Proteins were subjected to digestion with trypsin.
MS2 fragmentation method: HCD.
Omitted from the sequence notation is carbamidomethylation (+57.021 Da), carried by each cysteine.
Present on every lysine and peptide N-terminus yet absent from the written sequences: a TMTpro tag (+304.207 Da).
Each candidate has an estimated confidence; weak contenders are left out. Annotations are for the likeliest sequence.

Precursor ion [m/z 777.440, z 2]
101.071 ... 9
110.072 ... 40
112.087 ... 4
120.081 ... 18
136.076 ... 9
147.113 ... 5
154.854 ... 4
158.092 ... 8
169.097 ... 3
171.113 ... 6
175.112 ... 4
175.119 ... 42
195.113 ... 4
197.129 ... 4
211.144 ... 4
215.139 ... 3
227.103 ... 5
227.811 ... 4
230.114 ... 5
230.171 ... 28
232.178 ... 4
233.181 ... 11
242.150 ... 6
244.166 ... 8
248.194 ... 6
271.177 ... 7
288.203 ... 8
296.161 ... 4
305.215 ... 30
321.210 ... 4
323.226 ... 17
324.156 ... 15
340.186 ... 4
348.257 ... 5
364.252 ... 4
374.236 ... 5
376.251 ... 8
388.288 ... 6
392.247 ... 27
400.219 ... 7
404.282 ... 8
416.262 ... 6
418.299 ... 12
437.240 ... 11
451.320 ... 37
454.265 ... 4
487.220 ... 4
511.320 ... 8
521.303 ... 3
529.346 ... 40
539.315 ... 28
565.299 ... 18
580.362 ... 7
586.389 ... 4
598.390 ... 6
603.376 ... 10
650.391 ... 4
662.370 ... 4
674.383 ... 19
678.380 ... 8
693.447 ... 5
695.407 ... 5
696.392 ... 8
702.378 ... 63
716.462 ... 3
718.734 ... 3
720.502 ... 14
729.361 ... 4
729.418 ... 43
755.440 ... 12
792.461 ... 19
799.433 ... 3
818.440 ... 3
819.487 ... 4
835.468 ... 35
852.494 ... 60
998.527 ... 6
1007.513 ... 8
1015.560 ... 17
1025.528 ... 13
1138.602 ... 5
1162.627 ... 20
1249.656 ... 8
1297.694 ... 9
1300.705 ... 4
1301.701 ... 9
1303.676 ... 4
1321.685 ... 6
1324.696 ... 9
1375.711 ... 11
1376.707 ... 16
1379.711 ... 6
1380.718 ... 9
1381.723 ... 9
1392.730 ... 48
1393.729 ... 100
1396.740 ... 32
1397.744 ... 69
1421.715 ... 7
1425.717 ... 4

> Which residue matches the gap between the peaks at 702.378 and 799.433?
Delta = 97.055; match: proline (P) (residue mass 97.053).

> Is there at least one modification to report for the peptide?
Nope.

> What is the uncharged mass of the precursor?
Applying (m/z − 1.00728) × 2 yields 1552.865 Da.

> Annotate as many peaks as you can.
702.378,b3+
852.494,y7+
175.119,y1+
529.346,y4+
835.468,y7-NH3+
305.215,tag ion
539.315,b2+
392.247,b1+
1162.627,y9+
674.383,a3+
565.299,int. PPELQ
120.081,imm. F
1015.560,y8+
324.156,int. PPE
1025.528,b6+
755.440,y6+
437.240,int. PPEL
136.076,imm. Y
101.071,imm. Q
678.380,int. PPELQL
288.203,y2+
511.320,a2+
1007.513,b6-H2O+
158.092,y1-NH3+
271.177,y2-NH3+
998.527,y8-NH3+
416.262,y3+
1138.602,b7+
364.252,a1+
340.186,int. PEL
112.087,imm. R-NH3
487.220,int. YPPE
799.433,b4+
521.303,b2-H2O+

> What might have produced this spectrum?
#1 SFYPPELQLR - near certain, 99%

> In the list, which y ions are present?
y1, y2, y3, y4, y6, y7, y8 and y9.

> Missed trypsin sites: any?
None were missed.